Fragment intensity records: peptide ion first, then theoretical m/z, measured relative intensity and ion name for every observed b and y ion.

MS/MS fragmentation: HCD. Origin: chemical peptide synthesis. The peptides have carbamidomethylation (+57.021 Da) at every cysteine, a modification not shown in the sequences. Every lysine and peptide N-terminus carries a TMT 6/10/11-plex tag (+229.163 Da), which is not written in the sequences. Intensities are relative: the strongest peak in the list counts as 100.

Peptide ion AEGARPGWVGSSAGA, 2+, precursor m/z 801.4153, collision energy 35
147.076 41 y2+
218.114 18 y3+
301.207 69 b1+
305.146 16 y4+
430.250 90 b2+
434.746 12 b7++
449.199 12 y6+
487.271 19 b3+
527.785 20 b8++
548.267 11 y7+
558.308 34 b4+
577.319 32 b9++
605.830 40 b10++
649.346 56 b11++
728.381 100 b13++
756.891 92 b14++
868.484 24 b7+
888.421 36 y10+
1044.522 10 y11+
1115.559 9 y12+
1172.581 84 y13+
1301.623 58 y14+

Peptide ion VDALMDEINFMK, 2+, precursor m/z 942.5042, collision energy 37
329.239 17 b1+
376.276 100 y1+
444.266 28 b2+
507.316 8 y2+
515.303 18 b3+
628.387 17 b4+
654.385 6 y3+
759.427 8 b5+
768.428 10 y4+
874.454 14 b6+
881.512 3 y5+
1003.497 17 b7+
1010.554 11 y6+
1116.581 7 b8+
1125.581 6 y7+
1230.624 7 b9+
1256.622 8 y8+
1377.692 4 b10+
1440.743 6 y10+
1555.770 5 y11+

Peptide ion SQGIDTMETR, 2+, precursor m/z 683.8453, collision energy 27
276.167 100 y2+
637.297 100 y5+
730.393 100 b5+
1091.524 33 b8+

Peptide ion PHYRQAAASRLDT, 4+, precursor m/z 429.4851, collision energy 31
120.066 22 y1+
232.645 20 b2++
235.092 4 y2+
261.820 3 b4+++
304.506 36 b5+++
327.223 2 b1+
328.186 81 b6+++
351.865 34 b7+++
375.544 5 b8+++
392.227 20 b4++
456.256 40 b5++
456.588 31 b10+++
464.282 12 b2+
491.775 100 b6++
494.283 6 b11+++
504.278 8 y4+
527.293 69 b7++
532.625 90 b12+++
544.794 7 y10++
562.812 12 b8++
591.310 53 y5+
606.328 4 b9++
626.326 42 y11++
662.347 59 y6+
694.855 3 y12++
733.384 8 y7+

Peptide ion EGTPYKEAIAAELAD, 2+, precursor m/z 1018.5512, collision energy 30
205.082 1 y2+
318.166 1 y3+
359.213 7 b1+
416.234 2 b2+
517.282 11 b3+
632.353 12 b7++
667.871 23 b8++
724.414 39 b9++
759.932 40 b10++
777.398 2 b5+
795.451 38 b11++
859.972 100 b12++
916.514 52 b13++
952.032 33 b14++
1259.704 1 y10+
1263.698 2 b7+
1334.736 2 b8+
1447.820 2 b9+
1518.857 1 b10+
1519.821 4 y12+
1677.890 1 y14+

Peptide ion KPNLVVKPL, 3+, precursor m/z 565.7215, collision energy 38
229.155 62 y2+
294.218 79 b1++
342.744 4 b2++
399.766 45 b3++
456.308 82 b4++
505.842 100 b5++
506.342 40 y7++
554.868 7 y8++
555.376 50 b6++
586.413 34 y3+
587.428 43 b1+
684.481 1 b2+
685.481 29 y4+
734.005 15 b7++
784.549 15 y5+
798.524 2 b3+
897.633 4 y6+
911.608 4 b4+
1010.676 7 b5+
1011.676 5 y7+
1108.729 18 y8+
1109.745 15 b6+

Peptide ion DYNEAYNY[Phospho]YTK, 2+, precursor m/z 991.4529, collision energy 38
345.197 100 b1+
376.276 72 y1+
477.323 47 y2+
508.260 32 b2+
622.303 42 b3+
640.387 31 y3+
751.346 64 b4+
822.383 50 b5+
883.416 11 y4+
985.446 24 b6+
997.459 17 y5+
1099.489 23 b7+
1160.523 13 y6+
1231.560 11 y7+
1342.519 10 b8+
1360.602 2 y8+
1474.645 3 y9+
1505.582 2 b9+
1606.630 1 b10+
1637.709 3 y10+

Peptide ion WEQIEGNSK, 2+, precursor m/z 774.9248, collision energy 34
376.276 43 y1+
416.250 76 b1+
463.308 40 y2+
545.292 100 b2+
577.351 17 y3+
634.372 94 y4+
673.351 97 b3+
763.415 90 y5+
786.435 57 b4+
876.499 43 y6+
915.477 48 b5+
972.499 11 b6+
1004.557 37 y7+
1086.542 18 b7+
1133.600 43 y8+
1173.574 8 b8+

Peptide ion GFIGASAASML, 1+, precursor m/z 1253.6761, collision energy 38
287.192 48 b1+
434.260 100 b2+
547.344 35 b3+
604.366 64 b4+
675.403 44 b5+
762.435 48 b6+
833.472 29 b7+
904.509 20 b8+
991.541 9 b9+

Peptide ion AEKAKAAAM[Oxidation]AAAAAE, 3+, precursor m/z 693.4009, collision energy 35
148.060 91 y1+
219.098 100 y2+
290.135 13 y3+
361.172 4 y4+
430.250 4 b2+
608.405 13 b5++
643.924 13 b6++
679.442 26 b7++
714.961 35 b8++
788.478 22 b9++
823.997 30 b10++
859.516 52 b11++
895.034 43 b12++
930.553 26 b13++

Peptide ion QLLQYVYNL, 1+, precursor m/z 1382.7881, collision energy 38
358.229 100 b1+
471.313 86 b2+
584.397 67 b3+
712.456 87 b4+
875.519 34 b5+
974.587 9 b6+
1137.651 2 b7+

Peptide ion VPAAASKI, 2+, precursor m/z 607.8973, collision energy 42
329.239 100 b1+
426.291 3 b2+
443.782 2 y7++
489.360 13 y2+
497.328 5 b3+
542.350 1 b7++
568.366 6 b4+
576.392 19 y3+
639.403 4 b5+
647.429 13 y4+
718.466 14 y5+
726.435 2 b6+
789.503 9 y6+
886.556 60 y7+